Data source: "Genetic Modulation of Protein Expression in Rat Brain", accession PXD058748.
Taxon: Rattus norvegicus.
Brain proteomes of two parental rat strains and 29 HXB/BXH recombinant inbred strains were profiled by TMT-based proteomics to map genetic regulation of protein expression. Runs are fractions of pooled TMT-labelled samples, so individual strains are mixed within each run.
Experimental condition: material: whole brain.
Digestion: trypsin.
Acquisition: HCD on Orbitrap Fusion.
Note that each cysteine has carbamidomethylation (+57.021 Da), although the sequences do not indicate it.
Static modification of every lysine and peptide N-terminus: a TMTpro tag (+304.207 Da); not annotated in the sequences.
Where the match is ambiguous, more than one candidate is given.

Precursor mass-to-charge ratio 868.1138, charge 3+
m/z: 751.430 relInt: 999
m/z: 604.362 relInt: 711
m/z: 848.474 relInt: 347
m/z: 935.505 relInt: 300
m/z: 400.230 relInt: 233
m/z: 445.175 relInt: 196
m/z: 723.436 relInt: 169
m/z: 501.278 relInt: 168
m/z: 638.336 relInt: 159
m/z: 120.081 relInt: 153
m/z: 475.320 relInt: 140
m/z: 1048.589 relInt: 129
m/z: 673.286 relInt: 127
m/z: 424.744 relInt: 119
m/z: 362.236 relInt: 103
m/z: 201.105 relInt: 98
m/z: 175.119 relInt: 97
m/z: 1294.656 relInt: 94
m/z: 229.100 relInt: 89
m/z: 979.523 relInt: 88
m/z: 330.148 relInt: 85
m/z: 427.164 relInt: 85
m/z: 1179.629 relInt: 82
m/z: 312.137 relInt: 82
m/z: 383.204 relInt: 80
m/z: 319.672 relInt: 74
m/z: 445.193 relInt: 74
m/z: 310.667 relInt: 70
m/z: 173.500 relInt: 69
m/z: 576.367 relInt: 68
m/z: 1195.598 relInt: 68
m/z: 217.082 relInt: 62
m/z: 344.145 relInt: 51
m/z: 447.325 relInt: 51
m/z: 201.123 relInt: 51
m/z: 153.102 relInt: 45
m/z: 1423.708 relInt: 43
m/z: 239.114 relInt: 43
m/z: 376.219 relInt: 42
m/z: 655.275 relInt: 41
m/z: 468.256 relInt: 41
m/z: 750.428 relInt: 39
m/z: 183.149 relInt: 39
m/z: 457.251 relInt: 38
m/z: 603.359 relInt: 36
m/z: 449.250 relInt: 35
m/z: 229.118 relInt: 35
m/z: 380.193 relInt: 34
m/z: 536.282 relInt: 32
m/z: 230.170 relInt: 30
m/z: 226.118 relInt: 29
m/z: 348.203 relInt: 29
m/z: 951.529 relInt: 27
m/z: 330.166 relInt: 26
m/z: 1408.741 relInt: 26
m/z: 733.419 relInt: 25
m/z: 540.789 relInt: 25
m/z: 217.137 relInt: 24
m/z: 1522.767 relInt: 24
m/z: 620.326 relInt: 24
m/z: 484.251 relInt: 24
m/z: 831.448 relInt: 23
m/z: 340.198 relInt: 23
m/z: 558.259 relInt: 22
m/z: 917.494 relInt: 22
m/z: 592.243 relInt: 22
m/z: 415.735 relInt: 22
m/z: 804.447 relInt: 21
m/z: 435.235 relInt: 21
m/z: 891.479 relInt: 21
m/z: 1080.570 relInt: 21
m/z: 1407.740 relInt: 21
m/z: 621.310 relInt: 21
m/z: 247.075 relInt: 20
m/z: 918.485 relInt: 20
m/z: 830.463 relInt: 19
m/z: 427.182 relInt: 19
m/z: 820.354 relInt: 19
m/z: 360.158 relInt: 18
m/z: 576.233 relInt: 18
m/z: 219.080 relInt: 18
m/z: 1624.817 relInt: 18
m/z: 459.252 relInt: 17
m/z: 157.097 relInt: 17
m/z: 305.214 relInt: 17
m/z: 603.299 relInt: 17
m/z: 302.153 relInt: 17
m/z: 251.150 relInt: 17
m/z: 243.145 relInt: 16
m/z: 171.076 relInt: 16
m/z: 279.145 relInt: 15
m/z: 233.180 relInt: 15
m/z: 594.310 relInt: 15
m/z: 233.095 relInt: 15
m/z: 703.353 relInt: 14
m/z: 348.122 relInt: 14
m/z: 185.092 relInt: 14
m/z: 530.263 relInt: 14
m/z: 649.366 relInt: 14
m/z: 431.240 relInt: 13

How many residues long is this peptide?
It has 20 residues.

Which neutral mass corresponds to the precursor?
Subtract 1.00728 from the m/z and multiply the result by 3: 2601.320 Da.

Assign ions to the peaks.
175.119  y(1) +R
400.230  y(3) +PQ
501.278  y(4) +T
638.336  y(5) +H
319.672  y(5)^2
424.744  y(7)^2 +PI
935.505  y(8) +S
468.256  y(8)^2
1048.589  y(9) +L
1179.629  y(10) +M
1294.656  y(11) +D
1407.740  y(12) +L
1522.767  y(13) +D
362.236  b(1) +G
475.320  b(2) +L
604.362  b(3) +E
751.430  b(4) +F
979.523  b(6) +PM
1080.570  b(7) +T
1195.598  b(8) +D
1423.708  b(10) +LD
383.204  y(3)-NH3
484.251  y(4)-NH3
620.326  y(5)-H2O
621.310  y(5)-NH3
310.667  y(5)-H2O^2
831.448  y(7)-NH3
415.735  y(7)-H2O^2
917.494  y(8)-H2O
918.485  y(8)-NH3
459.252  y(8)-H2O^2
733.419  b(4)-H2O
447.325  a(2)
576.367  a(3)
723.436  a(4)
951.529  a(6)
157.097  int SP-CO
185.092  int SP
201.105  int PM-CO
201.123  int LS
217.082  int TD
219.080  int DM-CO
226.118  int PQ
229.100  int PM
229.118  int DL
233.095  int MT
239.114  int HT
247.075  int DM
251.150  int IH
312.137  int PMT-H2O
330.148  int PMT
330.166  int TDL
344.145  int DLD
348.122  int MTD
348.203  int PIH
360.158  int LDM
435.235  int SPIH
445.175  int PMTD
445.193  int TDLD
449.250  int PIHT
558.259  int PMTDL
673.286  int PMTDLD
120.081  immonium F
305.214  intact tag
1408.741  y(12)+i

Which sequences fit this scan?
* GLEFPMTDLDMLSPIHTPQR, 99%

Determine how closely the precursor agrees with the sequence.
With a calculated m/z of 868.1158, the error comes to -2.3 ppm.

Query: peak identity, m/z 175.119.
m/z 175.119 is assigned as y(1), that is, the last residue (R), charge 1+.